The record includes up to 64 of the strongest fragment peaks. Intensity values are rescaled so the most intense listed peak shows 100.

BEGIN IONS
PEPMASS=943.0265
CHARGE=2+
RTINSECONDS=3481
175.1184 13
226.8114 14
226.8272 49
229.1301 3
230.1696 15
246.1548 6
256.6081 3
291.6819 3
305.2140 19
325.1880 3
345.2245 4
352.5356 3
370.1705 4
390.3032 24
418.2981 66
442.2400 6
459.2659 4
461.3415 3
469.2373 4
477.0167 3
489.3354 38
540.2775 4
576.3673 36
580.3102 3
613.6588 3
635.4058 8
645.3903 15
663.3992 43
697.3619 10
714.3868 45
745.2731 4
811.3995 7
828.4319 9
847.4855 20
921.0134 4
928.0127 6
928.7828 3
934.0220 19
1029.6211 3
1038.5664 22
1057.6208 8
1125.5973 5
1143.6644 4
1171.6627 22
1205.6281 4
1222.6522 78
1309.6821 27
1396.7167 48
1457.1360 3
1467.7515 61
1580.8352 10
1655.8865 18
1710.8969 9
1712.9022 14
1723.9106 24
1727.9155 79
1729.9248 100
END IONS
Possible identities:
* (tmtpro)-LASSPSPLNPGTNVAR: 99%
Mods: a TMTpro tag on the N-terminus; Molecular formula: C75[13C]7H138N22[15N]2O26; Bonds covered: 12 of 15; Observed mass: 1884.038 Da; Specificity: one end was not made by the enzyme; Stretches of unproven order: P7-L8, P10-T12
Peak identities: 175.1184 (y1), 229.1301 (y2-NH3), 246.1548 (y2), 305.2140 (whole tag), 325.1880 (internal PLN), 345.2245 (y3), 370.1705 (internal NPGT), 390.3032 (a1), 418.2981 (b1), 442.2400 (y4-NH3), 459.2659 (y4), 461.3415 (a2), 469.2373 (internal PGTNV), 489.3354 (b2), 540.2775 (internal PGTNVA), 576.3673 (b3), 580.3102 (internal PLNPGT), 635.4058 (a4), 645.3903 (b4-H2O), 663.3992 (b4), 697.3619 (y7-NH3), 714.3868 (y7), 811.3995 (y8-NH3), 828.4319 (y8), 847.4855 (b6), 934.0220 (prec-H2O^2), 1029.6211 (a8), 1038.5664 (y10), 1057.6208 (b8), 1125.5973 (y11), 1143.6644 (a9), 1171.6627 (b9), 1205.6281 (y12-NH3), 1222.6522 (y12), 1309.6821 (y13), 1396.7167 (y14), 1467.7515 (y15)

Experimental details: Proteins were digested with trypsin. For these measurements the instrument was Orbitrap Fusion Lumos.